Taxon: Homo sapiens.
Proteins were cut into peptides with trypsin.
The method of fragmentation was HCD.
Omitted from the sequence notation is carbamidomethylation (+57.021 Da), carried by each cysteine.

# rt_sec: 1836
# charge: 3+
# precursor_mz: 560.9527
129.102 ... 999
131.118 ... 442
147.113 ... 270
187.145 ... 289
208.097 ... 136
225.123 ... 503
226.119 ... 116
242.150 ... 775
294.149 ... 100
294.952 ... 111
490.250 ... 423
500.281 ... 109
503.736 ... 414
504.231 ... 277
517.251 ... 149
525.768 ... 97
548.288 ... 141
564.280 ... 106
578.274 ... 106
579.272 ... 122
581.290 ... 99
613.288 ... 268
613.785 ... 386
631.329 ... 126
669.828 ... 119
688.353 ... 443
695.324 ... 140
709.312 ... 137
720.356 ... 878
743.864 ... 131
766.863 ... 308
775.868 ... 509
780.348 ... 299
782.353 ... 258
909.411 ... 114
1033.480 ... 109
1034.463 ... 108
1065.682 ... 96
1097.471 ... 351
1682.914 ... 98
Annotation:
  147.113 y1
  294.149 y2
  564.280 y5
  695.324 y6
  782.353 y7
  1097.471 y10
  613.288 y11 2+
  669.828 y12 2+
  720.356 y13 2+
  242.150 b2
  129.102 y1-H2O
  500.281 y5-CH4SO
  581.290 y11-CH4SO 2+
  688.353 y13-CH4SO 2+
  775.868 y14-NH3 2+
  225.123 b2-NH3
  613.785 y11 2+ isotope
Peptide matches: {"IQTLKSNNSMAQAM[+15.9949]K": "90%", "IQTLKSNNSM[+15.9949]AQAMK": "10%"}
Mods: oxidation on M14
Calculated mass: 1679.8335 Da
Error: +1.7 ppm
Intensity explained: 59%
Backbone bonds with an ion: 9 of 14
Protein match: Charged multivesicular body protein 2a (CHMP2A, O43633)
Location: 90-104
Neutral mass: 1679.836 Da